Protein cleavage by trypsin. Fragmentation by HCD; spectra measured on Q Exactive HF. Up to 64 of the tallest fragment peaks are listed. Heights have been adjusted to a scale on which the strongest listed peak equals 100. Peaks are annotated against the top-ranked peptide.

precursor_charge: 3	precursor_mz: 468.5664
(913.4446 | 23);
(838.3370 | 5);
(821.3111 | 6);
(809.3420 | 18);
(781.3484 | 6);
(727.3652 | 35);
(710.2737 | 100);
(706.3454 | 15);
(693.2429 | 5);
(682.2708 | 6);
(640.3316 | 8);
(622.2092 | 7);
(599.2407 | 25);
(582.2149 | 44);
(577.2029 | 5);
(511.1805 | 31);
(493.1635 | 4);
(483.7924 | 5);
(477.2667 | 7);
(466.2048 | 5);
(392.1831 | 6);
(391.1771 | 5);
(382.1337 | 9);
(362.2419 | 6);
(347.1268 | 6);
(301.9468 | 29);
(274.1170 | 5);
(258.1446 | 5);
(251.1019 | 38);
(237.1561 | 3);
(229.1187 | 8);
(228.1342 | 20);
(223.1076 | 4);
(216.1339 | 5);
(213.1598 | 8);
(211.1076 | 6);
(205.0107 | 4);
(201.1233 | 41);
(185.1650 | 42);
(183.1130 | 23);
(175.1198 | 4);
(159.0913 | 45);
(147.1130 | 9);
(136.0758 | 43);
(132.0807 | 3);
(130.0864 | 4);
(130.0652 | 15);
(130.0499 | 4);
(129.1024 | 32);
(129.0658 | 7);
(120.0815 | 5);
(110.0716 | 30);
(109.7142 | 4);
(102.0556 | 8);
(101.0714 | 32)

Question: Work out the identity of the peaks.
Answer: y1 at 147.1130; y3 at 362.2419; y4 at 477.2667; y5 at 640.3316; y6 at 727.3652; y7 at 913.4446; b2 at 213.1598; y1-H2O at 129.1024; y1-NH3 at 130.0864; a2 at 185.1650; internal LDY at 392.1831; immonium Y at 136.0758; immonium W at 159.0913

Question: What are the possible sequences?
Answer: VLDYWSYDSKK - confident

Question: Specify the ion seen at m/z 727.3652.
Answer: The signal at m/z 727.3652 corresponds to y6, namely the last 6 residues (SYDSKK), charge 1+.

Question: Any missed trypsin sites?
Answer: n = 1; after K10.

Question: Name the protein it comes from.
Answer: Ubiquitin C-terminal hydrolase 12 (UBP12, Q9FPT1), residues 184 to 194; number of other genes with the same peptide: 6.